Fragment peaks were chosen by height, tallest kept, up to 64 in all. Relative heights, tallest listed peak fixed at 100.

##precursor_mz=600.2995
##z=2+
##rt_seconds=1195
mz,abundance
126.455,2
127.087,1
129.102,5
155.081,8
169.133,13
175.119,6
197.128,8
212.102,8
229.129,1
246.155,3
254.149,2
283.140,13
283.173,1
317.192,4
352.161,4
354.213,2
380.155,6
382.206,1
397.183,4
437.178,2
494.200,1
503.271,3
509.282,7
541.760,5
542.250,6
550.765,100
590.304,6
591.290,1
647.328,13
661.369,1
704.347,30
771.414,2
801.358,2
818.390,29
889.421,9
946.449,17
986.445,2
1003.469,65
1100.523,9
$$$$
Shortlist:
* VPGGANGGSWAAR, 99%
Calculated monoisotopic mass: 1198.5843 Da
Cleavages seen: 12 of 12
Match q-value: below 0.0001
Taxon: Sordaria macrospora
Observed mass: 1198.584 Da
Order not fixed by the main ion series: none
Labelled peaks: 175.12 [y1+]; 246.16 [y2+]; 317.19 [y3+]; 503.27 [y4+]; 590.30 [y5+]; 647.33 [y6+]; 704.35 [y7+]; 818.39 [y8+]; 889.42 [y9+]; 946.45 [y10+]; 1003.47 [y11+]; 1100.52 [y12+]; 550.77 [y12++]; 197.13 [b2+]; 254.15 [b3+]; 382.21 [b5+]; 229.13 [y2-NH3+]; 801.36 [y8-NH3+]; 986.45 [y11-NH3+]; 541.76 [y12-H2O++]; 542.25 [y12-NH3++]; 169.13 [a2+]; 354.21 [a5+]; 591.29 [precursor-H2O++]; 127.09 [PG-CO internal]; 155.08 [PG internal]; 212.10 [PGG internal]; 283.14 [PGGA internal]; 397.18 [PGGAN internal]

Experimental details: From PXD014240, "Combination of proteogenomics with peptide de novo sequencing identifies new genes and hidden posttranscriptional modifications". Organism(s): Sordaria macrospora. Digestion of the proteins employed trypsin.